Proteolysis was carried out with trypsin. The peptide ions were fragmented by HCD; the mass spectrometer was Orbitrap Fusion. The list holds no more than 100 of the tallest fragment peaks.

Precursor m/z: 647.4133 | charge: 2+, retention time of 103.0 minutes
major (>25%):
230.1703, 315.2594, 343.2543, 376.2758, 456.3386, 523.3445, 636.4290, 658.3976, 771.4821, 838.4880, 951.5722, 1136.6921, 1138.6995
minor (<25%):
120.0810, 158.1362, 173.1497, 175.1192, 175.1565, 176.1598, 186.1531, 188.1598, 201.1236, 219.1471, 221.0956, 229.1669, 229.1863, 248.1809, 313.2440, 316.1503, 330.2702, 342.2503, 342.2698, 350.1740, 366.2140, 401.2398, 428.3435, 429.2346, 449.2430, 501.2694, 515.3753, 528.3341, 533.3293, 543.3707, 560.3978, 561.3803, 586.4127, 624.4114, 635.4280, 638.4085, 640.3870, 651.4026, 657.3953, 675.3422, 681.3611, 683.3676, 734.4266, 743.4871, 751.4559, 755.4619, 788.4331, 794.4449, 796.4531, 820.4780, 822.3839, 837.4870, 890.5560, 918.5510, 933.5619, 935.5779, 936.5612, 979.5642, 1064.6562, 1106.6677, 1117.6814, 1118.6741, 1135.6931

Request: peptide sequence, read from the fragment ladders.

Precursor m/z 647.4133 at 2+ works out to 1292.812 Da neutral mass.

The y series is read from the C-terminus and starts from water plus a proton (19.018):
y1 376.2758: +357.2580 = K(+229.16)
y2 523.3445: +147.0687 = F
y3 636.4290: +113.0845 = L/I
y4 751.4559: +115.0269 = D
y5 838.4880: +87.0321 = S
y6 951.5722: +113.0842 = L/I
Step from the last y ion to MH+: 342.25 = L/I with the terminal +229.16

With a proton (1.007) as the starting point, the b ladder from the N-terminus reads:
b1 343.2543: +342.2470 = L/I with the terminal +229.16
b2 456.3386: +113.0843 = L/I
b3 543.3707: +87.0321 = S
b4 658.3976: +115.0269 = D
b5 771.4821: +113.0845 = L/I
b6 918.5510: +147.0689 = F
Interval from the last b ion to the full peptide (MH+ less H2O): 357.26 = K(+229.16)

With a calculated mass of 1292.811 Da, [TMT6plex]-LISDIFK[TMT6plex] is the matched peptide. Note that the steps do not separate L from I.

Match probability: 0.99
Assignments: 376.2758 y_1 | 523.3445 y_2 | 636.4290 y_3 | 751.4559 y_4 | 838.4880 y_5 | 951.5722 y_6 | 343.2543 b_1 | 456.3386 b_2 | 543.3707 b_3 | 658.3976 b_4 | 771.4821 b_5 | 918.5510 b_6 | 734.4266 y_4-NH3 | 820.4780 y_5-H2O | 933.5619 y_6-H2O | 640.3870 b_4-H2O | 315.2594 a_1 | 428.3435 a_2 | 515.3753 a_3 | 743.4871 a_5 | 890.5560 a_6 | 638.4085 precursor-H2O^2 | 201.1236 int. IS | 316.1503 int. ISD | 429.2346 int. ISDI | 120.0810 imm(F) | 230.1703 cleaved tag